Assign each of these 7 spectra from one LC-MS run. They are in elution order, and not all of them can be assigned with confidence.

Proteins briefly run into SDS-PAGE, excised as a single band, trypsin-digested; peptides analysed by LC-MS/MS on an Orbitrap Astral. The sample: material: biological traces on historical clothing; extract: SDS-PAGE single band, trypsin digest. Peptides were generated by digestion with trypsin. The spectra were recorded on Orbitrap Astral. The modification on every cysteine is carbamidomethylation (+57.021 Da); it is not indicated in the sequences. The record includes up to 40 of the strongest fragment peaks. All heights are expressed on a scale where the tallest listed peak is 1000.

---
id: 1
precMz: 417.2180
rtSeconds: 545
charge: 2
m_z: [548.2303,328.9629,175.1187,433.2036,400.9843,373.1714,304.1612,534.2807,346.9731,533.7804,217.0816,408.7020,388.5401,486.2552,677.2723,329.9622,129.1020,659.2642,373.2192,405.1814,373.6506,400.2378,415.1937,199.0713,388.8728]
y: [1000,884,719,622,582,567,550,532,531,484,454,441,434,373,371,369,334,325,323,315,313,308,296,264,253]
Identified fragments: no ion series assigned
Putative peptide: no confident match

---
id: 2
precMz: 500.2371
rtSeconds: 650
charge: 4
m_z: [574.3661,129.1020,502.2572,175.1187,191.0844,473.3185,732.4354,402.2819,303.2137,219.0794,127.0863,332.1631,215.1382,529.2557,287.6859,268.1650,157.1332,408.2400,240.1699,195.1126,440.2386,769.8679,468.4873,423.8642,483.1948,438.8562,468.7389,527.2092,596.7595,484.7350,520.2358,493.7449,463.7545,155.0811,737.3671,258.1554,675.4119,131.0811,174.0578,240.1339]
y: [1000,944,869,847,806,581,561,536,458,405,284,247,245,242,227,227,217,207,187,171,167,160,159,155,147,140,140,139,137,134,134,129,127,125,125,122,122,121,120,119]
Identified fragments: 175.1187 is y1 +R | 303.2137 is y2 +K | 402.2819 is y3 +V | 473.3185 is y4 +A | 574.3661 is y5 +T | 287.6859 is y5²⁺ | 675.4119 is y6 +T | 732.4354 is y7 +G | 440.2386 is y8²⁺ +M[+15.9949] | 219.0794 is b2 +M[+15.9949]A | 332.1631 is b3 +L | 408.2400 is y8-CH4SO²⁺ | 155.0811 is b2-CH4SO | 268.1650 is b3-CH4SO | 191.0844 is a2
Putative peptide: M[+15.9949]ALEGKDDNEM[+15.9949]GTTAVKR
How sure: 99%

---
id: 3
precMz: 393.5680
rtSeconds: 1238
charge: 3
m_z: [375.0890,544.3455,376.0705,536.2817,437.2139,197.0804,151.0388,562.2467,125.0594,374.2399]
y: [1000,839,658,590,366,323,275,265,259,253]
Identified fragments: 374.2399 is y4 | 544.3455 is y6 +GI | 437.2139 is b4 | 536.2817 is b5 +V
Putative peptide: HIGEVVGIGAVK
How sure: 90%

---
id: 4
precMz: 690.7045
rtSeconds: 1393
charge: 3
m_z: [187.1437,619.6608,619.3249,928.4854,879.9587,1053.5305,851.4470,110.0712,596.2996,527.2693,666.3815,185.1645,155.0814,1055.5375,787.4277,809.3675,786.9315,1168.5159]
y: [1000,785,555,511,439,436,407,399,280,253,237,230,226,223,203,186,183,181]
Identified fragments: 1053.5305 is y9 | 527.2693 is y9²⁺ | 786.9315 is y14²⁺ | 851.4470 is y15²⁺ +E | 879.9587 is y16²⁺ +G | 928.4854 is y17²⁺ +P | 619.3249 is y17³⁺ | 187.1437 is a2 | 155.0814 is int. PG | 110.0712 is imm. H | 619.6608 is y17³⁺+i | 787.4277 is y14²⁺+i
Putative peptide: TIPGEGLVIHPTTEHALER
How sure: 90%

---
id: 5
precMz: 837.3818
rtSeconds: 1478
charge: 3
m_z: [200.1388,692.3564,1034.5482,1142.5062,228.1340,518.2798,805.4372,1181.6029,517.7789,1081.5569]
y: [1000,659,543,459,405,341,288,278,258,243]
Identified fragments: 1034.5482 is y9 | 517.7789 is y9²⁺ | 1181.6029 is y10 +M[+15.9949] | 228.1340 is b2 +NI | 200.1388 is a2
Putative peptide: NIVDGNHYM[+15.9949]DPGM[+15.9949]PESFNVLTK
How sure: 60%

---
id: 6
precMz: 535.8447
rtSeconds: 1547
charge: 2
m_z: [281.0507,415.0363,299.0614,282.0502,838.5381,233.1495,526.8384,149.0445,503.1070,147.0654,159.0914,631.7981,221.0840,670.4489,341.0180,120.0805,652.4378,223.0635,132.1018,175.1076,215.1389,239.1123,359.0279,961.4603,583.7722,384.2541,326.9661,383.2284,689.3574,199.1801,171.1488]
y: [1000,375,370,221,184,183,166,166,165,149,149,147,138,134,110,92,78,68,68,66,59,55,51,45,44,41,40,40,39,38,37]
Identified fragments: 132.1018 is y1 +L | 233.1495 is y2 +T | 838.5381 is b8 | 215.1389 is y2-H2O | 526.8384 is precursor-H2O²⁺
Putative peptide: LAQVISIITL
How sure: 60%

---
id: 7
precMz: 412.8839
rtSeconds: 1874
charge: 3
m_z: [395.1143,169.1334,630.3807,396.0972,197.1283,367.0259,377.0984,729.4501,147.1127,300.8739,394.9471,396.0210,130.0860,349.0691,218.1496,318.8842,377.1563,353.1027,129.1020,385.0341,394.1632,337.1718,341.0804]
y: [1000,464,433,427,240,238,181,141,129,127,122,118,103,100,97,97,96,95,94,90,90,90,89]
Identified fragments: no ion series assigned
Putative peptide: no confident match